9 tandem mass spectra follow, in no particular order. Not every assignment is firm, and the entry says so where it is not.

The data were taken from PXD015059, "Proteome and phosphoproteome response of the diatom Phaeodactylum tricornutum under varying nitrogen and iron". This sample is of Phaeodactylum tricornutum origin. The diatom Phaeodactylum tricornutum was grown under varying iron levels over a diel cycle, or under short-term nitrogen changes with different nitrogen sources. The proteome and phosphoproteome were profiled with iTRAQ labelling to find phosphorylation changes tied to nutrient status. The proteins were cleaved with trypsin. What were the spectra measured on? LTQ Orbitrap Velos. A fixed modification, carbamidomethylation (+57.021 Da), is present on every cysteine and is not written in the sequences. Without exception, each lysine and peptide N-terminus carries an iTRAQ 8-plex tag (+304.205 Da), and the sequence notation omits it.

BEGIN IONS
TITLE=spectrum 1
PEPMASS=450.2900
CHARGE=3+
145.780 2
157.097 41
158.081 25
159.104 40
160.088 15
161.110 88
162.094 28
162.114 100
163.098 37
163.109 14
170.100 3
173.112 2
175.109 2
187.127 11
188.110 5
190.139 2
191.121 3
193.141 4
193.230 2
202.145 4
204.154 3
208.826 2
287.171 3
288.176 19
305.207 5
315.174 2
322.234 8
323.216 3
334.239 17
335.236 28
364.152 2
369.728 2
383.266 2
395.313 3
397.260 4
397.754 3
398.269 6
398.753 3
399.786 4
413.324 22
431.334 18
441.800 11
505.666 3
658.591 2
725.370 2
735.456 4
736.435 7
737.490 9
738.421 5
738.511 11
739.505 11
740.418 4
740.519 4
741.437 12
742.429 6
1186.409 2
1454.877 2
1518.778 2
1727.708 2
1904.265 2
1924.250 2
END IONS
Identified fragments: nothing assigned
Rank 1: no reliable match
Neutral mass: 1347.848 Da

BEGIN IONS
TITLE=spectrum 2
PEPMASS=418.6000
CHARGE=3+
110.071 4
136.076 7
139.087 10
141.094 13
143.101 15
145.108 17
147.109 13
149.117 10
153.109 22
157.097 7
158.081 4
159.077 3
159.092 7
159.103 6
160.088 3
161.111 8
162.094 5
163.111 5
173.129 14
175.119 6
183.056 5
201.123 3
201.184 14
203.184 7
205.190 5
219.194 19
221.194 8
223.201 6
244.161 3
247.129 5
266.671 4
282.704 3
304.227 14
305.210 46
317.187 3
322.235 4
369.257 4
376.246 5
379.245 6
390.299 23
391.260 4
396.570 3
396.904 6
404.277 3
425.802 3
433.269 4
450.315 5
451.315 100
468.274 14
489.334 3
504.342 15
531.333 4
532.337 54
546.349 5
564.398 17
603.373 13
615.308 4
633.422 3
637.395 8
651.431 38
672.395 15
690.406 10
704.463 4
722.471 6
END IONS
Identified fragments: nothing assigned
Rank 1: none found
Neutral mass: 1252.778 Da

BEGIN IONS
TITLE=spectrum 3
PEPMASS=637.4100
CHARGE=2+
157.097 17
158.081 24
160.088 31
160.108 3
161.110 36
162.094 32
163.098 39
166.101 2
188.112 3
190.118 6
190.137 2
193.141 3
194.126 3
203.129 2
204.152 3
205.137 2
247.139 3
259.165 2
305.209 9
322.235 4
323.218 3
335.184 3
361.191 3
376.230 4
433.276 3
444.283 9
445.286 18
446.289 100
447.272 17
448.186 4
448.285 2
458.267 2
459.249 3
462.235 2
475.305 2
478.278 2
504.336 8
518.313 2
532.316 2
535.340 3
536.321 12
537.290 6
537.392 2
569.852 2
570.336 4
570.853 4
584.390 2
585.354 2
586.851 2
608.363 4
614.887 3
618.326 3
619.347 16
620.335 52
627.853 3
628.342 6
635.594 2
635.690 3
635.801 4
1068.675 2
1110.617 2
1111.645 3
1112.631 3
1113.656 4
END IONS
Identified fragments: nothing assigned
Rank 1: none found
Neutral mass: 1272.805 Da

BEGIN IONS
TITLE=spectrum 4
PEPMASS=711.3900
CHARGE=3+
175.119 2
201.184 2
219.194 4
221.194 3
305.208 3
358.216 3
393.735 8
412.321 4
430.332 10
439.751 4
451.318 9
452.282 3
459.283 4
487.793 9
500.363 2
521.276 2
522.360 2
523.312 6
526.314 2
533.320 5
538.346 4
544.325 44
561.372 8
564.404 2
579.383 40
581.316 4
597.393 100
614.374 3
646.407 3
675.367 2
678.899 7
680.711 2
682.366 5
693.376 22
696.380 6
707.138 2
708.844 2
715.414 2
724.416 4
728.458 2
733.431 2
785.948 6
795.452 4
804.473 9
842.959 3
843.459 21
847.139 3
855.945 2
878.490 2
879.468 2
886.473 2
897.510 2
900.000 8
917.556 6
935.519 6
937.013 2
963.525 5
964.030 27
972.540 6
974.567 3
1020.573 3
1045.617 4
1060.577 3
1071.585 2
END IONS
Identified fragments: nothing assigned
Rank 1: unidentified
Neutral mass: 2131.148 Da

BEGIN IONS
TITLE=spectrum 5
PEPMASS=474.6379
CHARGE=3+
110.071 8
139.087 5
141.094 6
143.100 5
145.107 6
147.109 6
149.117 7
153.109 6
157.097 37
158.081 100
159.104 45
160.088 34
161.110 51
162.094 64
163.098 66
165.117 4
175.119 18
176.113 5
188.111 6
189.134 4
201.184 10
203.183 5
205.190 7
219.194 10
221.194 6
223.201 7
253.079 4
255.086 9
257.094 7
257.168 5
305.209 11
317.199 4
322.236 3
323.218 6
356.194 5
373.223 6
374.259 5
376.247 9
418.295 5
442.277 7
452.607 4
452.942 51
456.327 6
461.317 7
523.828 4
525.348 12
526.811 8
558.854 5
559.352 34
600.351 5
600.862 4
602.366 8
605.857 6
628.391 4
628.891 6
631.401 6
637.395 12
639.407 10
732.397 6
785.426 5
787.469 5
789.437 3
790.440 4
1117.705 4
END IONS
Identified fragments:
- y1 +R, 175.119
- y3 +PT, 373.223
- y6²⁺ +LKQ, 523.828
- b1 +A, 376.247
- b3²⁺ +LK, 461.317
- b4²⁺ +Q, 525.348
- y3-NH3, 356.194
- whole tag, 305.209
Rank 1: ALKQPTR
Certainty: 30%
Next best: another sequence or form [70%]
Neutral mass: 1420.892 Da

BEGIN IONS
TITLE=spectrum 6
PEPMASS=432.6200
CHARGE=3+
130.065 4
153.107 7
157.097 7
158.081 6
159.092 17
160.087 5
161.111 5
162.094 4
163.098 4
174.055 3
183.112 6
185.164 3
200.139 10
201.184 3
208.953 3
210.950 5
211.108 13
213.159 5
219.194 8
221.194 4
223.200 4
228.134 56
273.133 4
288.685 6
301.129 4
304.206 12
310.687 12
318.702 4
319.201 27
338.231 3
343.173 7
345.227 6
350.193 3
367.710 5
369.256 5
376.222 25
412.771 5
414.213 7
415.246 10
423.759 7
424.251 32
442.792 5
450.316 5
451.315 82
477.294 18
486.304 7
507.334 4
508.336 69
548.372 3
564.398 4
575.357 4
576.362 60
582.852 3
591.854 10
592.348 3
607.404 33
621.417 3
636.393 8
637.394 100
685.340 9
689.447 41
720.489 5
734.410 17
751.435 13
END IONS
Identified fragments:
- y1 +K, 451.315
- y2 +G, 508.336
- y3 +V, 607.404
- y3²⁺, 304.206
- y4 +I, 720.489
- b2 +TA, 477.294
- b3 +V, 576.362
- b4 +I, 689.447
- a3, 548.372
Rank 1: TAVIVGK
Certainty: 80%
Next best: another sequence or form [20%]
Neutral mass: 1294.838 Da

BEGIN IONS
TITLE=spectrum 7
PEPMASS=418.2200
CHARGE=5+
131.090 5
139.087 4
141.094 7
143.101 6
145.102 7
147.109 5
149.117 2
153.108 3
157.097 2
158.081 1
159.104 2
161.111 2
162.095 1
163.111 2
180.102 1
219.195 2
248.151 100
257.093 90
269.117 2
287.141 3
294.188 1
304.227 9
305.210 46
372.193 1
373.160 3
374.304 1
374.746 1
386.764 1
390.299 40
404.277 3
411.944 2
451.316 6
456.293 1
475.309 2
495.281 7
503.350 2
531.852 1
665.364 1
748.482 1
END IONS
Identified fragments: nothing assigned
Rank 1: not identified
Neutral mass: 2086.064 Da

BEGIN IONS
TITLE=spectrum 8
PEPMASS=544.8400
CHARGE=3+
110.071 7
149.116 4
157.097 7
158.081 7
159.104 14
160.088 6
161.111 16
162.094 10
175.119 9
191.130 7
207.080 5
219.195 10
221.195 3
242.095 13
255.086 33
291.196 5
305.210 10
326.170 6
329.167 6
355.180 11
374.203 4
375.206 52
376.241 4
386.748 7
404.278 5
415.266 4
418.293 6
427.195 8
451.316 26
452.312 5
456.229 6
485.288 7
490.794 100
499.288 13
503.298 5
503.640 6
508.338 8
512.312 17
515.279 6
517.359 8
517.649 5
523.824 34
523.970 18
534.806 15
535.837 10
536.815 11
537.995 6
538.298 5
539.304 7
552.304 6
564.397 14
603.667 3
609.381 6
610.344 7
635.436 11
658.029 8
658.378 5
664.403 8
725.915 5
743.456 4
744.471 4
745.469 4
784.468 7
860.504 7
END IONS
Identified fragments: nothing assigned
Rank 1: unassigned
Neutral mass: 1631.498 Da

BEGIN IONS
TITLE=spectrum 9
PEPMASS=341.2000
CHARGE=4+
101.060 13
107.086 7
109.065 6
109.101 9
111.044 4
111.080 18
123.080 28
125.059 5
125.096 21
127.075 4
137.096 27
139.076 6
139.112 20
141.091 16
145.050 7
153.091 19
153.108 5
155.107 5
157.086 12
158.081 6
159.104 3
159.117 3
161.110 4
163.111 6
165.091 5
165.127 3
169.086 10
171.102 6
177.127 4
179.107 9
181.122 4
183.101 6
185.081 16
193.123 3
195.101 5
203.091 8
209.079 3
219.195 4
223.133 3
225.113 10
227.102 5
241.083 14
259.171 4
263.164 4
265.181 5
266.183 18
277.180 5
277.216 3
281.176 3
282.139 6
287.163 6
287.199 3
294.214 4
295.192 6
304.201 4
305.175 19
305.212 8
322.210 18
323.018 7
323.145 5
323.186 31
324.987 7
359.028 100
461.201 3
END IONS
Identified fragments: nothing assigned
Rank 1: no reliable match
Neutral mass: 1360.771 Da